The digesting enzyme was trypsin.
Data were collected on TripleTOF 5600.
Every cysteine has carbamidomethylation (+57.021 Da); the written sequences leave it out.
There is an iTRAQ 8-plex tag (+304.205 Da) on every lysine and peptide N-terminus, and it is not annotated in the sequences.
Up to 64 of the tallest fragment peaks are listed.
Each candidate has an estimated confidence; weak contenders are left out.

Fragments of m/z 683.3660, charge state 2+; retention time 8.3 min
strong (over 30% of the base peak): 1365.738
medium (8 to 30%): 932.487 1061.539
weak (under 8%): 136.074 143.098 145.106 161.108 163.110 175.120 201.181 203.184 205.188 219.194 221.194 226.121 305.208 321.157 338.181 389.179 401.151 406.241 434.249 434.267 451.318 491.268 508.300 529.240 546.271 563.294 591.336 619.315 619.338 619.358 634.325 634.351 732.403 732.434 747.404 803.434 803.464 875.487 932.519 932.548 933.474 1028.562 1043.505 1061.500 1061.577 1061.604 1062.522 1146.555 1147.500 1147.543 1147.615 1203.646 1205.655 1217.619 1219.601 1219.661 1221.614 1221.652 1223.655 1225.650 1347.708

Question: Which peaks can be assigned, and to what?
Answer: 1365.738 p | 932.487 y8 | 563.294 y4 | 634.325 y5 | 434.249 b1 | 546.271 y4-NH3 | 619.338 b3 | 803.464 b5 | 136.074 immonium Y | 175.120 y1 | 747.404 y6 | 491.268 b2 | 1028.562 b7 | 732.434 b4 | 875.487 y7 | 338.181 y2 | 591.336 a3 | 321.157 y2-NH3 | 389.179 PQY internal

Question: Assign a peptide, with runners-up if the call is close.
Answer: EGQLAPQYR
Est. probability: 99%

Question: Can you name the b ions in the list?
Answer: b1, b2, b3, b4, b5 and b7.

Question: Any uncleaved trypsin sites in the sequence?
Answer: There are none.

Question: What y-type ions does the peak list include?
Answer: y1, y2, y4, y5, y6, y7 and y8.

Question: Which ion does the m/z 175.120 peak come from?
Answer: m/z 175.120 is y1: the last residue (R), charge 1+.